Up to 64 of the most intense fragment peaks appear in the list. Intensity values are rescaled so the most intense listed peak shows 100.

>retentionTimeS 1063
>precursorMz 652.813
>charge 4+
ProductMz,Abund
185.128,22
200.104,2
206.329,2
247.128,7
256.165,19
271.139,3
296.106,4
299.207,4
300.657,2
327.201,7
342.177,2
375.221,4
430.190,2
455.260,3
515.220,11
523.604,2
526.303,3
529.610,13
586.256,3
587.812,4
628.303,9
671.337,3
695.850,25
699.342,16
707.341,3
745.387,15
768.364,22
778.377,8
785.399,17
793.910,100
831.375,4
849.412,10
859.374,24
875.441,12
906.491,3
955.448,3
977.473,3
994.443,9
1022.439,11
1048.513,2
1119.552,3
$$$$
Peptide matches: {"GRDGEIAC[Carbamidomethyl]YPVSENHHEGGVLRR": "fairly confident, 90%"}
PTMs: carbamidomethylation on C8 | Formula: C108H170N38O36S | Calculated mass: 2607.2361 Da | Protein match: N5-carboxyaminoimidazole ribonucleotide synthase (purK, A0A0H3CBG8) | Observed mass: 2607.223 Da | Residues the ladder does not order: G1-E5, S12-E13, N14-R23
What each peak is: 587.812 y10++, 695.850 y12++, 745.387 y13++, 793.910 y14++, 529.610 y14+++, 875.441 y15++, 955.448 y16++, 515.220 b5, 628.303 b6, 699.342 b7, 859.374 b8, 430.190 b8++, 1022.439 b9, 906.491 y8-NH3, 785.399 y14-NH3++, 831.375 a8, 994.443 a9
Probable co-eluting peptide: LAAAQAAM[Oxidation]ANKVE (2+, m/z 652.33): 185.128 b2, 247.128 y2, 256.165 b3, 327.201 b4, 375.221 y3, 455.260 b5, 707.341 y6, 778.377 y7, 849.412 y8, 977.473 y9, 1048.513 y10, 1119.552 y11

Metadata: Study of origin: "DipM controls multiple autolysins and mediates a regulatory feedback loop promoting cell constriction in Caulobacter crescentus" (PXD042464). Taxonomy: Caulobacter vibrioides. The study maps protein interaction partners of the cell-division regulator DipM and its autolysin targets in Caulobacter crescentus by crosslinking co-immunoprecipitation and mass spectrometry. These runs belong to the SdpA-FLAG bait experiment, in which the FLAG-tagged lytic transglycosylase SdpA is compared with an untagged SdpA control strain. Sample conditions: strain: NA1000 derivative; material: cells; extract: anti-FLAG co-immunoprecipitation after formaldehyde crosslinking. Peptides were generated by digestion with trypsin. Which instrument and fragmentation? Q Exactive Plus and HCD.